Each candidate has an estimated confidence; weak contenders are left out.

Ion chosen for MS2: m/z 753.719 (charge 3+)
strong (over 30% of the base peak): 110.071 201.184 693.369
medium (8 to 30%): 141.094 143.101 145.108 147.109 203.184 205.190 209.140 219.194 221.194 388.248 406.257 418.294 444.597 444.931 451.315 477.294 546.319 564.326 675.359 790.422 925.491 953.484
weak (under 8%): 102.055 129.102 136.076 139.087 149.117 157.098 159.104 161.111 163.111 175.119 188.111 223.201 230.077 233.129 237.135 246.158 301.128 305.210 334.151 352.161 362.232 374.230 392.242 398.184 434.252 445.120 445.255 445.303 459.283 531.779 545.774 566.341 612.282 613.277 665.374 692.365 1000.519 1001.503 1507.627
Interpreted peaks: y1 = 451.32, y2 = 566.34, b1 = 406.26, b2 = 477.29, b3 = 564.33, b4 = 693.37, b5 = 790.42, b6 = 953.48, b7 2+ = 545.77, b2-H2O = 459.28, b3-H2O = 546.32, b4-H2O = 675.36, a4 = 665.37, a6 = 925.49, internal HV-CO = 209.14, internal DN = 230.08, internal HV = 237.14, internal YH = 301.13, internal HVD = 352.16, internal PYH = 398.18, internal PYHVD = 612.28, imm. E = 102.06, imm. H = 110.07, imm. Y = 136.08, tag ion = 305.21
Leading candidate: (+304.21)-TASEPYHVDNFQDK(+304.21) 0.99
Modifications: an iTRAQ 8-plex tag on the N-terminus and an iTRAQ 8-plex tag on K14
Bonds covered: 9 of 13
Protein match: Tubulin--tyrosine ligase (Ttl, Q9QXJ0)
Location: 223-236
Observed mass: 2258.135 Da
Residues whose order the peaks leave open: V8-Q12

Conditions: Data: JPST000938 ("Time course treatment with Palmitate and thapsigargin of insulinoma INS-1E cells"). Origin (species): Rattus rattus. Rat INS-1E insulinoma cells were treated with palmitate or thapsigargin over a time course (0, 4, 16, 24 h) in biological duplicate, each set labelled with iTRAQ 8-plex. The study maps the beta-cell proteome response to lipotoxicity and ER stress. Proteolytic enzyme: trypsin. Instrument and fragmentation method: LTQ Orbitrap Velos, HCD.